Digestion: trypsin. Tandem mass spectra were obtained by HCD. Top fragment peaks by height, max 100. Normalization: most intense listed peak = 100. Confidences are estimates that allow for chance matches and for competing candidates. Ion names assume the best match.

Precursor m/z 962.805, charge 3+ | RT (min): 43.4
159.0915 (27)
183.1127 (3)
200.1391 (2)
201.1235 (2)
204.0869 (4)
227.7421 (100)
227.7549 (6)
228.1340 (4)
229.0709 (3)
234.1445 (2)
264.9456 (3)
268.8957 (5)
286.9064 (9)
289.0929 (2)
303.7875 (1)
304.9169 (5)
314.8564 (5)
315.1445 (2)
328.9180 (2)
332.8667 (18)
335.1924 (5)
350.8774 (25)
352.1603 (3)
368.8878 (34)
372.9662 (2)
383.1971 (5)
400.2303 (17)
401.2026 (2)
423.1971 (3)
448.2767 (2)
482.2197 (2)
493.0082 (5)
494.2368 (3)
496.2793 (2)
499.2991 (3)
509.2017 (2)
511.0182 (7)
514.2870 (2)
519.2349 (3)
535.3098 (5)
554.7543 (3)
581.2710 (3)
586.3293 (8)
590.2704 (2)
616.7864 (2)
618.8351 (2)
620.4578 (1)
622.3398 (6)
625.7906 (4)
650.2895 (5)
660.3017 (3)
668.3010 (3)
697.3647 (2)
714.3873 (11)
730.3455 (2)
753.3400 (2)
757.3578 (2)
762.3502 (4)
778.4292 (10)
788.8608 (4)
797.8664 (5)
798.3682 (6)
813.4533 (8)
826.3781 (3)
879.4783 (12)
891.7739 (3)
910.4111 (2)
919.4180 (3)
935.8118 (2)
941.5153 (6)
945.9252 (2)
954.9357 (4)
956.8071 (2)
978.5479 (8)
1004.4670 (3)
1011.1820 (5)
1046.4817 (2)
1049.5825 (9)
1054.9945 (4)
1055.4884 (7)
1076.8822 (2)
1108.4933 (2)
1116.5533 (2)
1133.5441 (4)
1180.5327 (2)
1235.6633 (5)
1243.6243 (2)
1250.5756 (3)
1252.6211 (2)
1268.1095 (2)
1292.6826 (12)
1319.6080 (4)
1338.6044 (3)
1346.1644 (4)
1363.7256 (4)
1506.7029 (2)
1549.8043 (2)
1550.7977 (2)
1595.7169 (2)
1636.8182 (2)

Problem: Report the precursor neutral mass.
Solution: The m/z less the proton mass (1.00728), all multiplied by 3, is 2885.393 Da.

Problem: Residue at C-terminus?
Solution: K, lysine.

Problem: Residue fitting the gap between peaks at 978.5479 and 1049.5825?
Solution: A gap of 71.0346 fits alanine (A), residue mass 71.0371.

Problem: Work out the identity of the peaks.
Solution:
- 234.1445: y2 +SK
- 335.1924: y3 +T
- 448.2767: y4 +L
- 535.3098: y5 +S
- 622.3398: y6 +S
- 778.4292: y8 +GV
- 879.4783: y9 +T
- 978.5479: y10 +V
- 1049.5825: y11 +A
- 1235.6633: y12 +W
- 1292.6826: y13 +G
- 1363.7256: y14 +A
- 1549.8043: y15 +W
- 1636.8182: y16 +S
- 352.1603: b3 +DVH
- 423.1971: b4 +A
- 494.2368: b5 +A
- 581.2710: b6 +S
- 668.3010: b7 +S
- 519.2349: b12++
- 1108.4933: b13 +A
- 554.7543: b13++
- 590.2704: b14++ +A
- 1250.5756: b15 +A
- 625.7906: b15++
- 762.3502: b17++ +SW
- 797.8664: b18++ +A
- 826.3781: b19++ +G
- 919.4180: b20++ +W
- 954.9357: b21++ +A
- 1004.4670: b22++ +V
- 1054.9945: b23++ +T
- 159.0915: y3-H2O++
- 650.2895: b7-H2O
- 616.7864: b15-H2O++
- 1319.6080: b16-H2O
- 660.3017: b16-H2O++
- 753.3400: b17-H2O++
- 788.8608: b18-H2O++
- 910.4111: b20-H2O++
- 945.9252: b21-H2O++
- 956.8071: p-H2O+++
- 315.1445: int(WAG)
- 798.3682: b18++ 13C
- 1055.4884: b23++ 13C
- 1550.7977: y15 13C

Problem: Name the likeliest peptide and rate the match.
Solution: DVHAASSPGTGGAAASWAGWAVTGVSSLTSK, probability 0.99

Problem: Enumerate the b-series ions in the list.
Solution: b3, b4, b5, b6, b7, b12, b13, b14, b15, b17, b18, b19, b20, b21, b22 and b23.

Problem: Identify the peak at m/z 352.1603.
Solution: m/z: 352.1603 | Ion: b3 | Description: the first 3 residues (DVH), charge 1+

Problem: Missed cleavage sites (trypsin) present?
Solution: None.